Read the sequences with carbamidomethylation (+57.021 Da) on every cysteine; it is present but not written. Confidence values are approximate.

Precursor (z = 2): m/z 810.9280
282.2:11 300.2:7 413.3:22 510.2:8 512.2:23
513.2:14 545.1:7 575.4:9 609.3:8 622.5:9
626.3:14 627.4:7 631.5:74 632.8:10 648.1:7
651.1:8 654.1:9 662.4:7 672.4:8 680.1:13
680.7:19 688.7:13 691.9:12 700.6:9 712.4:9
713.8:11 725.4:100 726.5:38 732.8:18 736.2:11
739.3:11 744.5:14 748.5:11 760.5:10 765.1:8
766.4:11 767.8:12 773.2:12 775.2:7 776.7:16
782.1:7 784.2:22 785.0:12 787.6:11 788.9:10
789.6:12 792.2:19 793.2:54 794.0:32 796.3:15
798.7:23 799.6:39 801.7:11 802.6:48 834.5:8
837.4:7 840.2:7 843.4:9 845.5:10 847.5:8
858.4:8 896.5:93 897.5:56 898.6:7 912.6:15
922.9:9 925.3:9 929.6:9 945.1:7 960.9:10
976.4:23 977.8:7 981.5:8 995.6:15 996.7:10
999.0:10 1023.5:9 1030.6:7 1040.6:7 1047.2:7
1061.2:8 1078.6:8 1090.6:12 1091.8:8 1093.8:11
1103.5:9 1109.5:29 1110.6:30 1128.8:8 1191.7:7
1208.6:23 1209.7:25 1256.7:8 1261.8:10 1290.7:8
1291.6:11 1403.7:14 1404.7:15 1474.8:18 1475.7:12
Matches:
#1 [Acetyl]-ASVIVNVSEYDALAK, 0.99
Formula: C72H117N17O25
Precursor error: +0.5 ppm
Explained intensity: 33%
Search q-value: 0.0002
Protein match: (S)-2-hydroxy-acid oxidase (KP509_30G034800, A0A8T2R368)
Residues the ladder does not order: A1-V3, S8-A12
Interpreted peaks: y8 (896.5), y9 (995.6), y10 (1109.5), y11 (1208.6), b3 (300.2), b4 (413.3), b5 (512.2), b6 (626.3), b7 (725.4), b12 (1290.7), b13 (1403.7), b14 (1474.8), y6-H2O (662.4), b3-H2O (282.2), b6-NH3 (609.3), b6+i (627.4), b7+i (726.5), y8+i (897.5), y9+i (996.7), b13+i (1404.7), b14+i (1475.7)

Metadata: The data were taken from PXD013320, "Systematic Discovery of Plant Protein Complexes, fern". Sample from Ceratopteris richardii. The sample: run type: fraction series; material: frond extract; extract: native extract, size exclusion chromatography. Proteolytic enzyme: trypsin. For these measurements the instrument was Orbitrap Fusion. Low-resolution MS/MS; allow 0.5 m/z on fragment masses.